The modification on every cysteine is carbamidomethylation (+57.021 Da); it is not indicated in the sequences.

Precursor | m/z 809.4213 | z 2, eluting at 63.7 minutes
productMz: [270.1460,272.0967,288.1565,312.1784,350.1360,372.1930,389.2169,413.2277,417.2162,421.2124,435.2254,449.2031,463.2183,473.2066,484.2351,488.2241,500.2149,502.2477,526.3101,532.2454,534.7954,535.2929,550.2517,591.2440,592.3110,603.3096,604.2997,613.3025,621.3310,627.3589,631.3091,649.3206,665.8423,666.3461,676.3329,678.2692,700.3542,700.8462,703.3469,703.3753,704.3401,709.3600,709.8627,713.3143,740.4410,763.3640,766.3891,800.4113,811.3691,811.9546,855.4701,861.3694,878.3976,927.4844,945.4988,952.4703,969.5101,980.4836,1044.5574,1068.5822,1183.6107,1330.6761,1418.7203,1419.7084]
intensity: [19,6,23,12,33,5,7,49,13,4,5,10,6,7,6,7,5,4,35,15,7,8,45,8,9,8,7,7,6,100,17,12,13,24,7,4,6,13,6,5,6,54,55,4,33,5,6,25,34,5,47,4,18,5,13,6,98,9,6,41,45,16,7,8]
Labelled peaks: 312.1784 (y2); 413.2277 (y3); 526.3101 (y4); 627.3589 (y5); 740.4410 (y6); 855.4701 (y7); 969.5101 (y8); 1068.5822 (y9); 534.7954 (y9(2+)); 1183.6107 (y10); 592.3110 (y10(2+)); 1330.6761 (y11); 665.8423 (y11(2+)); 709.3600 (y12(2+)); 288.1565 (b3); 435.2254 (b4); 550.2517 (b5); 649.3206 (b6); 763.3640 (b7); 878.3976 (b8); 700.3542 (y12-H2O(2+)); 700.8462 (y12-NH3(2+)); 270.1460 (b3-H2O); 417.2162 (b4-H2O); 532.2454 (b5-H2O); 631.3091 (b6-H2O); 861.3694 (b8-NH3); 800.4113 (p-H2O(2+)); 350.1360 (int. SFD); 449.2031 (int. SFDV); 463.2183 (int. LSFD); 535.2929 (y9(2+)+i); 709.8627 (y12(2+)+i)
Putative peptide: SLSFDVNDITLTHR
Match confidence: 99%
PTMs: none | Theoretical neutral mass: 1616.8158 Da | Mass error: +7.5 ppm | Bonds covered: 11 of 13 | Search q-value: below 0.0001 | Order not shown by the fragments: S1-L2, H13-R14

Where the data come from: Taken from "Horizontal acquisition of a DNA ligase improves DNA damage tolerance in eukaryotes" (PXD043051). Organism(s): Adineta vaga. Experimental condition: material: whole animal soluble protein extract. Protein digestion was performed with trypsin. The mass spectrometer was timsTOF Pro.